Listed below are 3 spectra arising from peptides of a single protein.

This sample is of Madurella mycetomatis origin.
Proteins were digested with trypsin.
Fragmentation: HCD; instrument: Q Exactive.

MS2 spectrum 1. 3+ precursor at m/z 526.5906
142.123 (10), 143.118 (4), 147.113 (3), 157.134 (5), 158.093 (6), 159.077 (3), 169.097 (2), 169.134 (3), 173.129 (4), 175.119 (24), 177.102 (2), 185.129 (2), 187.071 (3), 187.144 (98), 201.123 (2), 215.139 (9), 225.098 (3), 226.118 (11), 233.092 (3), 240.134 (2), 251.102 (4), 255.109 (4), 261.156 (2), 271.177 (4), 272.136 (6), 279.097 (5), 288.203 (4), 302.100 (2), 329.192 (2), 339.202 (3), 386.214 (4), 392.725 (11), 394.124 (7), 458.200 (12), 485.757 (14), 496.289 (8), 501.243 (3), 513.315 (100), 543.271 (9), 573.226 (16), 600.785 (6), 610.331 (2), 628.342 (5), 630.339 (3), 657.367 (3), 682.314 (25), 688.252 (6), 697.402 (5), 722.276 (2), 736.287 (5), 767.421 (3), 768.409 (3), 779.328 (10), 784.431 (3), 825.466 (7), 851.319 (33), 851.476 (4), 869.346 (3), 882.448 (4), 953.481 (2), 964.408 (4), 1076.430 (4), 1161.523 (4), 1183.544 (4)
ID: TIYDDADRDPQLR, 0.99
Peak annotations: y1 175.119; y2 288.203; y4 513.315; y5 628.342; y6 2+ 392.725; y8 2+ 485.757; y9 2+ 543.271; y10 2+ 600.785; y11 2+ 682.314; b2 215.139; y1-NH3 158.093; y2-NH3 271.177; y4-NH3 496.289; y5-H2O 610.331; y6-NH3 767.421; y7-NH3 882.448; y8-NH3 953.481; y10-NH3 1183.544; a2 187.144; internal-DA-CO 159.077; internal-DA 187.071; internal-PQ 226.118; internal-YD-CO 251.102; internal-DR 272.136; internal-YD 279.097; internal-DDA 302.100; internal-PQL 339.202; internal-YDD 394.124; internal-DADR 458.200

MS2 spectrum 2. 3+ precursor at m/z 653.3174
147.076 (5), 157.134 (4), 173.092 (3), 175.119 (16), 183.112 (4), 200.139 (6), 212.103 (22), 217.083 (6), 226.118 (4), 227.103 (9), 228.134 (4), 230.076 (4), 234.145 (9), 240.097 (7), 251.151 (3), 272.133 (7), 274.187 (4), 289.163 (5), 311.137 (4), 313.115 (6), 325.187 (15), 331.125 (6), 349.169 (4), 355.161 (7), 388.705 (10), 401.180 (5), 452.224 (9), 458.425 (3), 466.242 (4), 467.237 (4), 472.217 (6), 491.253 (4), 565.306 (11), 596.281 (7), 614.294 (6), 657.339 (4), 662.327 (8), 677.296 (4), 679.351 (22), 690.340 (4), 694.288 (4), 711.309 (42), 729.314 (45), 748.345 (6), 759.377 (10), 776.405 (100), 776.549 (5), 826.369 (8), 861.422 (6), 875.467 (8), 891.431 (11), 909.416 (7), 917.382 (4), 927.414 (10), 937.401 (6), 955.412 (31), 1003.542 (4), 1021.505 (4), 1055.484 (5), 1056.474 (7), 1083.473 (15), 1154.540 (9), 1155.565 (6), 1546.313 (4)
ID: EQAREDPEQVPNLYNR, 0.99
Peak annotations: y1 175.119; y2 289.163; y3 452.224; y4 565.306; y5 679.351; y6 776.405; y6 2+ 388.705; y7 875.467; y8 1003.542; b5 614.294; b6 729.314; b7 826.369; b8 955.412; b9 1083.473; y2-NH3 272.133; y5-NH3 662.327; y6-NH3 759.377; b2-H2O 240.097; b3-H2O 311.137; b4-H2O 467.237; b5-H2O 596.281; b6-H2O 711.309; b8-H2O 937.401; a8 927.414; internal-QV-CO 200.139; internal-PN 212.103; internal-PE 227.103; internal-QV 228.134; internal-QVP 325.187; internal-PEQ 355.161; internal-RED 401.180; internal-ARED 472.217

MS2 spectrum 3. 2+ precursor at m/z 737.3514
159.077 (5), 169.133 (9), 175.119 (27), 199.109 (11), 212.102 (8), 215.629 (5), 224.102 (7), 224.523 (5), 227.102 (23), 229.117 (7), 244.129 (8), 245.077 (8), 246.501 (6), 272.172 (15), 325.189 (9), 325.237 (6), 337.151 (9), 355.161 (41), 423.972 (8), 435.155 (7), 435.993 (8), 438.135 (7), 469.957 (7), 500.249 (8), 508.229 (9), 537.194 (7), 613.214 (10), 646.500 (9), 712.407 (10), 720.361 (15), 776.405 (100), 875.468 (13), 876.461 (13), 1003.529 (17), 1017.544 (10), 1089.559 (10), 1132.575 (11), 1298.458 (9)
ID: EDPEQVPNLYNR, 0.99
Peak annotations: y1 175.119; y6 776.405; y7 875.468; y8 1003.529; y9 1132.575; b2 245.077; internal-QVP 325.189; internal-PEQ-H2O 337.151; internal-PEQ 355.161

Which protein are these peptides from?
Uncharacterized protein (MMYC01_204742, A0A175W7J6).

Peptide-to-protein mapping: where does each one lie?
TIYDDADRDPQLR (396-408), EQAREDPEQVPNLYNR (708-723), EDPEQVPNLYNR (712-723).

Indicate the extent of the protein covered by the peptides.
29 of 870 residues; coverage 3%.